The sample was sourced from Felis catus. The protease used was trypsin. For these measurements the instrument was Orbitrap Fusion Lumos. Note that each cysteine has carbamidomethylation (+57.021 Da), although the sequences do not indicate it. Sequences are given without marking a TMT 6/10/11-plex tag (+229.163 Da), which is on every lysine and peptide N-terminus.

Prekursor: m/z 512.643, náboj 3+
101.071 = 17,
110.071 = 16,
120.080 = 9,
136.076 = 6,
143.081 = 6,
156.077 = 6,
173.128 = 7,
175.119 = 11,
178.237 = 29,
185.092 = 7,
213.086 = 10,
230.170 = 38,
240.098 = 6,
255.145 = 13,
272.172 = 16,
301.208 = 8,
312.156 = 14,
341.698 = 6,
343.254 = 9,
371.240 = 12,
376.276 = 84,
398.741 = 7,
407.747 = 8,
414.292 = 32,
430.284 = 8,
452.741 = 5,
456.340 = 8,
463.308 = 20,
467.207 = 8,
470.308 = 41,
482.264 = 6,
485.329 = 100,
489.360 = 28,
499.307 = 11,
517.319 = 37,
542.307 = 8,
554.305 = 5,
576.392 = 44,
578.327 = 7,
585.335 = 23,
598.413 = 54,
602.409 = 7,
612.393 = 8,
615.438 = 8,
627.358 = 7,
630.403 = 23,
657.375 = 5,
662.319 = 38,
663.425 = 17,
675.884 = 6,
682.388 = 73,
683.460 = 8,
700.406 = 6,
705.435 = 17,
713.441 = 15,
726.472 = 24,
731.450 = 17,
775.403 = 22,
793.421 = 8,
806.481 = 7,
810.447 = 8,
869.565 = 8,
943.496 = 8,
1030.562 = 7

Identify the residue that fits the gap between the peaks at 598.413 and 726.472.
The gap is 128.059, which matches glutamine (Q), residue mass 128.059.

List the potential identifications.
- ALALQQPDVVPR (99%)

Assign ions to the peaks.
101.071 is immonium Q, 175.119 is y1, 230.170 is intact tag, 255.145 is y2-NH3, 272.172 is y2, 301.208 is b1, 312.156 is int PDV, 341.698 is y6++, 371.240 is y3, 414.292 is b2, 470.308 is y4, 485.329 is b3, 585.335 is y5, 598.413 is b4, 682.388 is y6, 726.472 is b5, 793.421 is y7-NH3, 810.447 is y7

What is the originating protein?
Insulin like growth factor binding protein acid labile subunit (IGFALS, A0ABI7WBJ0), residues 716 to 727.